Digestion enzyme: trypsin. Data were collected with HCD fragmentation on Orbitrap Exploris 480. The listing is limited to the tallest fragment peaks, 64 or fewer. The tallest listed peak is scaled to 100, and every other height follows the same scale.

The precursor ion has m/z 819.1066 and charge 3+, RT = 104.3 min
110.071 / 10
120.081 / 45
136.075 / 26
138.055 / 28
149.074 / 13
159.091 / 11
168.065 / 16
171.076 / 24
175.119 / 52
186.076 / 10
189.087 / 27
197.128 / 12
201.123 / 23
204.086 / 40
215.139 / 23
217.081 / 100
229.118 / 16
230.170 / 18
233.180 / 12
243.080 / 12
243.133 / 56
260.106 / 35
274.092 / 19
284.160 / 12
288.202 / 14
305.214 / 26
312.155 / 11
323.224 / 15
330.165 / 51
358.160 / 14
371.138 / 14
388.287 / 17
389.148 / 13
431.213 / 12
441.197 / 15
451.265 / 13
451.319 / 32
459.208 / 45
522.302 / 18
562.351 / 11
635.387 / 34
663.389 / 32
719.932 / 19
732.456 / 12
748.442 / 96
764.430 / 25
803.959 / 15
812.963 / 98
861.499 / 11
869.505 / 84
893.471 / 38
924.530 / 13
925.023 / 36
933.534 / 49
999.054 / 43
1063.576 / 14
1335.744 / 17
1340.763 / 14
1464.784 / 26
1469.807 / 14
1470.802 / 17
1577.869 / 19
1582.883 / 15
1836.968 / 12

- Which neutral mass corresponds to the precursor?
  It is 2454.298 Da, since (m/z − 1.00728) × 3 gives that value.

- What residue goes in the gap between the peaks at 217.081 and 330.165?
  The residue matching the gap of 113.084 is leucine or isoleucine (L/I), residue mass 113.084.

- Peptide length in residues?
  Length: 18 residues.

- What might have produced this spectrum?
  TDLEMQIEGLK[+304.2071]EELAYLR (99%)

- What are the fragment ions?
  136.075 (immonium Y), 175.119 (y1), 189.087 (a2), 201.123 (int DL-CO), 215.139 (int LE-CO), 217.081 (b2), 229.118 (int DL), 243.133 (int LE), 260.106 (int MQ), 288.202 (y2), 305.214 (cleaved tag), 312.155 (b3-H2O), 330.165 (b3), 358.160 (int DLE), 371.138 (int EMQ-H2O), 389.148 (int EMQ), 431.213 (a4), 441.197 (b4-H2O), 451.265 (y3), 459.208 (b4), 522.302 (y4), 562.351 (int K[+304.2071]E), 635.387 (y5), 663.389 (y8 2+), 719.932 (y9 2+), 732.456 (int EGLK[+304.2071]), 748.442 (y10 2+), 764.430 (y6), 803.959 (y11-H2O 2+), 812.963 (y11 2+), 869.505 (y12 2+), 893.471 (y7), 924.530 (y13-H2O 2+), 925.023 (y13-NH3 2+), 933.534 (y13 2+), 999.054 (y14 2+), 1063.576 (y15 2+)

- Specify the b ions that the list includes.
  b2, b3 and b4.

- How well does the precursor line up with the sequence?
  Expected m/z 819.1073; deviation -0.9 ppm.

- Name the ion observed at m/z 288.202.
  The m/z 288.202 peak is y2, meaning the last 2 residues (LR), charge 1+.

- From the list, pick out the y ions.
  y1, y2, y3, y4, y5, y6, y7, y8, y9, y10, y11, y12, y13, y14 and y15.